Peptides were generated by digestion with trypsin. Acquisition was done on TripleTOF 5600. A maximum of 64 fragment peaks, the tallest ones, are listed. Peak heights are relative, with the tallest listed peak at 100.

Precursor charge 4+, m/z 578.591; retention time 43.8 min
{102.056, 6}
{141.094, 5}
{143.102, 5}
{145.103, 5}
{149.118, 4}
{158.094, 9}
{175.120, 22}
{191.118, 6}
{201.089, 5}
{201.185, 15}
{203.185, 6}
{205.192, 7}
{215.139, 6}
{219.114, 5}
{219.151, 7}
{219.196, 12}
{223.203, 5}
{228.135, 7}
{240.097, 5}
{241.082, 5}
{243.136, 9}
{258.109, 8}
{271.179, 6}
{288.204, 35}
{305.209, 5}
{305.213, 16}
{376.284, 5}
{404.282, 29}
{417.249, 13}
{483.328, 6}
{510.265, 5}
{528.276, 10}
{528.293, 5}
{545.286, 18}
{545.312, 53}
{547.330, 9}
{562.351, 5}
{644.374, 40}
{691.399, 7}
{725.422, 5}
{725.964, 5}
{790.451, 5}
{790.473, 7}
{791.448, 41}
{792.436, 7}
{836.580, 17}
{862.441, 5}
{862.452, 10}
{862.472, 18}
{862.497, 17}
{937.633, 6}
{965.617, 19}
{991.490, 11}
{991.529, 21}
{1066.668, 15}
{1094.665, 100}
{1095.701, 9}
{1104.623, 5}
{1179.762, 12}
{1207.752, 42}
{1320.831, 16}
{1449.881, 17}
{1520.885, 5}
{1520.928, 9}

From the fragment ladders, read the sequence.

From precursor m/z 578.591 and charge 4+, the neutral mass comes to 2310.335 Da.

y ions in order from the C-terminus, measured from water plus a proton (19.018):
y1 175.120: +156.102 = R
y2 288.204: +113.084 = L/I
y3 417.249: +129.045 = E
y4 545.312: +128.063 = Q
y5 644.374: +99.062 = V
y6 791.448: +147.074 = F
y7 862.472: +71.024 = A
y8 991.529: +129.057 = E
y9 1104.623: +113.094 = L/I
Delta (MH+ - last y): 1206.72 = a gap that this step does not resolve

Reading from the N-terminal end, the b series starts at a proton (1.007):
b1 404.282: +403.275 = V with the terminal +304.21
b2 836.580: +432.298 = K(+304.21)
b3 965.617: +129.037 = E
b4 1094.665: +129.048 = E
b5 1207.752: +113.087 = L/I
b6 1320.831: +113.079 = L/I
b7 1449.881: +129.050 = E
b8 1520.928: +71.047 = A

The peptide comes out as (itraq8)-VK(itraq8)EEIIEAFVQELR, calculated mass 2310.341 Da. These steps cannot tell L from I.

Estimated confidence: secure
Fragment matches: {"175.120": "y1 +R", "288.204": "y2 +L", "417.249": "y3 +E", "545.312": "y4 +Q", "644.374": "y5 +V", "791.448": "y6 +F", "862.472": "y7 +A", "991.529": "y8 +E", "1104.623": "y9 +I", "404.282": "b1 +(itraq8)-V", "836.580": "b2 +K(itraq8)", "965.617": "b3 +E", "1094.665": "b4 +E", "1207.752": "b5 +I", "1320.831": "b6 +I", "1449.881": "b7 +E", "1520.928": "b8 +A", "158.094": "y1-NH3", "271.179": "y2-NH3", "528.276": "y4-NH3", "376.284": "a1", "937.633": "a3", "1066.668": "a4", "1179.762": "a5", "191.118": "internal AF-CO", "201.089": "internal EA", "215.139": "internal EI-CO", "219.114": "internal AF", "228.135": "internal VQ", "240.097": "internal QE-H2O", "243.136": "internal EI", "258.109": "internal QE", "562.351": "internal K(itraq8)E", "691.399": "internal K(itraq8)EE", "102.056": "E immonium", "305.213": "tag ion"}